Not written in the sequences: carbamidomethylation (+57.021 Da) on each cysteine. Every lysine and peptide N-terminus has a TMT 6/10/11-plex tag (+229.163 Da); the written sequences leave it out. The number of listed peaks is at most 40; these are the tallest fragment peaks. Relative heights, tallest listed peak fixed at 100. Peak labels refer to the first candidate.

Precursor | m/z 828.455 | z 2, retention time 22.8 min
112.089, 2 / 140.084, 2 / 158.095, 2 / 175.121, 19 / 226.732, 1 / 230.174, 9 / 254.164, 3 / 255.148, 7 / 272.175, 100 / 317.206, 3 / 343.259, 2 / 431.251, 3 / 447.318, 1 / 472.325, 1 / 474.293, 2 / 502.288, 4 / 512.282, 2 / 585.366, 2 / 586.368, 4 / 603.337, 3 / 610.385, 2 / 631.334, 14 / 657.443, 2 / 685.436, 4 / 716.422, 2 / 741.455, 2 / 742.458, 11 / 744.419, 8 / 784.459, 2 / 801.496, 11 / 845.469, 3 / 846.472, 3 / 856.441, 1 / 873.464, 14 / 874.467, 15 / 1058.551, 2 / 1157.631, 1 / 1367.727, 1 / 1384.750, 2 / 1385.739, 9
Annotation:
272.175  y2
175.121  y1
874.467  b6 iso1
631.334  b4
873.464  b6
230.174  cleaved tag
744.419  b5
255.148  y2-17
502.288  b3
846.472  a6 iso1
431.251  b2
845.469  a6
254.164  y2-18
317.206  b1
603.337  a4
474.293  a3
158.095  y1-17
112.089  immonium R-17
512.282  internal-PSVLD
716.422  a5
856.441  b6-17
Sequence: SNAELEPSVLDPR
How sure: very strong, 99%
Chemical formula: C68[13C]4H119N18[15N]O25 | Cleavages seen: 8 of 12 | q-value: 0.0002 | Observed mass: 1654.895 Da

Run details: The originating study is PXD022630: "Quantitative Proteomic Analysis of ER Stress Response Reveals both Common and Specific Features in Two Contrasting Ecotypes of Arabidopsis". This sample is of Arabidopsis thaliana origin. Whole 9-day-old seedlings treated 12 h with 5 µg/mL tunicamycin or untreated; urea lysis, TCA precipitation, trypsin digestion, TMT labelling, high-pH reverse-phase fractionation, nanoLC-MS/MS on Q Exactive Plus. Experimental condition: material: whole seedlings. The peptides come from proteins digested with trypsin. Frag. method: HCD.